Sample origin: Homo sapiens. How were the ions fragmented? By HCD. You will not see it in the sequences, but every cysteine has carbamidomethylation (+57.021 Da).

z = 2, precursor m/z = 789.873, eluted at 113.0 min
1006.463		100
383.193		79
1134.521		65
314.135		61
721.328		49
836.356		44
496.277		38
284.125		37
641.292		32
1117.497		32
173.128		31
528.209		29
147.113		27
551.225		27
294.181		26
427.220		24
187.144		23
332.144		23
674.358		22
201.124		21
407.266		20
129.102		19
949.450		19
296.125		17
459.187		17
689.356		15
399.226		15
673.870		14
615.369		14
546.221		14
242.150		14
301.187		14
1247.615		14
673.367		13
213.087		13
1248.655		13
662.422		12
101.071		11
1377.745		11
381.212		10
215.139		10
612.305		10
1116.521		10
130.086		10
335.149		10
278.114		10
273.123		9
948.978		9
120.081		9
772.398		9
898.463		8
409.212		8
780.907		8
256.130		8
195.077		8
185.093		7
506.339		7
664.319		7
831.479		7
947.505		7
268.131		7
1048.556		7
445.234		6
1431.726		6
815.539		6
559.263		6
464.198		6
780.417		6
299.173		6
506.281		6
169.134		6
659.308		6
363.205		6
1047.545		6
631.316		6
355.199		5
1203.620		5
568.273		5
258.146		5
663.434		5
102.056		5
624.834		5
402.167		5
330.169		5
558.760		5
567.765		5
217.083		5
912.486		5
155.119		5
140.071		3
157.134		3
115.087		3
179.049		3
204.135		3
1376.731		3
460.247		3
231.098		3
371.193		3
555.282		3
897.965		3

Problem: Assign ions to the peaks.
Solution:
* 101.071 = imm. Q
* 102.056 = a1
* 179.049 = y1
* 213.087 = b2-H2O
* 231.098 = b2
* 258.146 = internal GLS
* 299.173 = internal IQG
* 314.135 = b3-H2O
* 330.169 = internal LSE
* 332.144 = b3
* 335.149 = y2
* 399.226 = internal LDGL
* 427.220 = b4-H2O
* 445.234 = b4
* 464.198 = y3
* 551.225 = y4
* 555.282 = b5-H2O
* 558.760 = y10-H2O^2+
* 559.263 = y10-H2O^2+ isotope
* 567.765 = y10^2+
* 612.305 = b6-H2O
* 664.319 = y5
* 721.328 = y6
* 836.356 = y7
* 949.450 = y8
* 1006.463 = y9
* 1116.521 = y10-H2O
* 1117.497 = y10-NH3
* 1134.521 = y10
* 1247.615 = y11

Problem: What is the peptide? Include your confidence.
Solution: ETTIQGLDGLSERC 99%

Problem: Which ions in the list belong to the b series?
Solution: b2, b3 and b4.